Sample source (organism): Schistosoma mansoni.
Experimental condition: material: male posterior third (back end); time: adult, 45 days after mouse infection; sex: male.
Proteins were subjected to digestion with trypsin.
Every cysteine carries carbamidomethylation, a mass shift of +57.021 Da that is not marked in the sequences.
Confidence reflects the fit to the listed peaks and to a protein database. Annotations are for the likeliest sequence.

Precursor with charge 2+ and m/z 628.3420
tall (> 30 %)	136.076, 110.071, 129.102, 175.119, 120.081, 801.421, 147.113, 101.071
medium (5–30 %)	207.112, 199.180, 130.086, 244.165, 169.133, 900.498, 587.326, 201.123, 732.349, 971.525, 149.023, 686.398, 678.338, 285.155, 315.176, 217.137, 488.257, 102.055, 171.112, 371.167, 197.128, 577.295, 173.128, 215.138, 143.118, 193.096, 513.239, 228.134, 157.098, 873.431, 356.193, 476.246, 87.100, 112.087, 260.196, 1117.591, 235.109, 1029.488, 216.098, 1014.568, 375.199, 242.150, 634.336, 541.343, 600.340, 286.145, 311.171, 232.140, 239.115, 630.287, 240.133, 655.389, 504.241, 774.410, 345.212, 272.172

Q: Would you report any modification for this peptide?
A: Modifications to report: none.

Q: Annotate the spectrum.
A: 101.071 = imm(Q); 112.087 = imm(R-NH3); 129.102 = a2; 157.098 = b2; 175.119 = y1; 232.140 = y2; 285.155 = b3; 356.193 = b4; 488.257 = y5; 587.326 = y6; 686.398 = y7; 801.421 = y8; 900.498 = y9; 971.525 = y10

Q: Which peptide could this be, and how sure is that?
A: VGQAVDVVGQAGR
Certainty: 0.90
Competing matches: VANLGSNSQIPR (confidence 0.05)
Different peptides fit this precursor.

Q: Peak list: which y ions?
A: y1, y2, y5, y6, y7, y8, y9 and y10.